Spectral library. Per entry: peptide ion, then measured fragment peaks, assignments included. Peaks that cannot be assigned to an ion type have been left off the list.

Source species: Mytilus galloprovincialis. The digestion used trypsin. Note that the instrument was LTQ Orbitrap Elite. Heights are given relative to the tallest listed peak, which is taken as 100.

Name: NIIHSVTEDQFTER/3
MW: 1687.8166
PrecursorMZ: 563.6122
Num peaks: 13
102.0545 55 imm E
110.0712 100 imm H
120.0807 60 imm F
175.1190 66 y1
200.1391 84 a2
228.1345 20 b2
405.2083 46 y3
478.2771 16 b4
552.2760 45 y4
663.3097 56 y5-NH3
680.3351 25 y5
795.3597 22 y6
1211.5447 19 y10
Estimated confidence: very strong

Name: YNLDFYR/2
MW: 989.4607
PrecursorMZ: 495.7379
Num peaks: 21
120.0806 14 imm F
136.0756 100 imm Y
158.0925 4 y1-NH3
175.1190 14 y1
200.1391 4 internal NL-CO
228.1338 4 internal NL
229.1179 3 internal LD
235.1074 5 internal DF-CO
250.1180 3 a2
261.0869 2 b2-NH3
263.1025 3 internal DF
278.1125 3 b2
321.1554 11 y2-NH3
338.1818 4 y2
343.1606 4 internal NLD
468.2219 2 y3-NH3
485.2514 13 y3
600.2786 7 y4
713.3613 6 y5
810.3755 5 y6-NH3
827.4004 6 y6
Estimated confidence: very strong

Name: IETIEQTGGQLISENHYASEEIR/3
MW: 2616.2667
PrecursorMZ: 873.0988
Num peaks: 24
101.0702 15 imm Q
110.0712 17 imm H
175.1191 22 y1
215.1391 71 a2
240.0980 12 internal EQ-H2O
243.1098 24 internal GGQ
243.1341 71 b2
258.1092 10 internal EQ
288.2032 22 y2
326.1714 43 b3-H2O
344.1569 23 internal QTGG
344.1817 25 b3
417.2469 11 y3
633.3230 13 y5
704.3585 31 y6
867.4206 42 y7
1004.4816 21 y8
1118.5211 32 y9
1247.5656 12 y10
1317.5740 25 y11-NH3
1334.5940 100 y11
1430.6584 9 y12-NH3
1447.6874 56 y12
1802.8673 13 y16
Estimated confidence: very strong

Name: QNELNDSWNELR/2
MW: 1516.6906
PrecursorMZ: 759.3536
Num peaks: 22
101.0702 15 a1
102.0549 34 imm E
175.1188 68 y1
225.0983 45 b2-H2O
226.0820 61 b2-NH3
230.0772 22 internal ND
243.1087 15 b2
244.0923 35 internal NE
271.1764 19 y2-NH3
288.2033 40 y2
354.1405 23 b3-H2O
355.1254 22 b3-NH3
514.2634 18 y4-NH3
531.2886 18 y4
717.3680 19 y5
804.3998 100 y6
901.4209 15 y7-H2O
919.4237 34 y7
1016.4429 15 y8-NH3
1033.4708 53 y8
1146.5476 42 y9
1275.5948 16 y10
Estimated confidence: very strong